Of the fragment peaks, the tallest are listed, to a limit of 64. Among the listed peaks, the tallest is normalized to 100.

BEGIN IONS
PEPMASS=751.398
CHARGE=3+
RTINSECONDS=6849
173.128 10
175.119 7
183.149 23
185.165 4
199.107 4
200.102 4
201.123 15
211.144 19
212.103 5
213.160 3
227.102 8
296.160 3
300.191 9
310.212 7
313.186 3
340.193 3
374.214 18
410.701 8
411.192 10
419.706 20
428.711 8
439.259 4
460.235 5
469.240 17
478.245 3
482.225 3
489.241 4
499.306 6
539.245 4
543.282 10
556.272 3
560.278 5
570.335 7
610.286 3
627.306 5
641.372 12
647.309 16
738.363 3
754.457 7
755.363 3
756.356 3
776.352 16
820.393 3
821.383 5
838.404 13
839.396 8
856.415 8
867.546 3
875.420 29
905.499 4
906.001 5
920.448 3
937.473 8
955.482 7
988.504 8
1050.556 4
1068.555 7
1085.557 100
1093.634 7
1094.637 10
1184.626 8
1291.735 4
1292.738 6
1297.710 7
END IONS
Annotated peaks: {"y1+": 175.119, "internal-PI-CO": 183.149, "internal-VL-CO": 185.165, "b2+": 200.102, "internal-PI": 211.144, "internal-VL": 213.160, "b3-NH3+": 296.160, "internal-LVP": 310.212, "b3+": 313.186, "y3+": 374.214, "b5-NH3+": 482.225, "y4+": 489.241, "b6-NH3+": 539.245, "y10++": 543.282, "b6+": 556.272, "y5+": 560.278, "b7-NH3+": 610.286, "b7+": 627.306, "y6+": 647.309, "b8+": 755.363, "y7+": 776.352, "b9-H2O+": 838.404, "b9-NH3+": 839.396, "b9+": 856.415, "y8+": 875.420, "b10-H2O+": 937.473, "b10+": 955.482, "y9+": 988.504, "b11-H2O+": 1050.556, "y10+": 1085.557, "y11+": 1184.626, "y12+": 1297.710}
Candidates, best first:
  QALDAGAQTVLVPIVESADQAR - confident
Mods: none
Formula: C96H162N28O34
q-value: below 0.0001
Observed mass: 2251.172 Da
Residues whose order the peaks leave open: Q1-A2, D4-G6, Q20-A21
Further peaks fit a co-eluting peptide: SLVITDSIQPTPEILAAPNIR, 3+, precursor 750.09. Ions: b2+ 201.123, b3+ 300.191, y5+ 570.335, y6+ 641.372, y7+ 754.457, y10+ 1093.634, y12+ 1291.735

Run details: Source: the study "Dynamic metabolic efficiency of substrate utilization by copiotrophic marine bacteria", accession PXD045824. Species listed for the study: Alteromonas macleodii and Ruegeria pomeroyi DSS-3. Sample conditions: strain: DSS-3; material: cells; medium: acetate. For digestion, trypsin was used. Acquisition instrument: Orbitrap Fusion.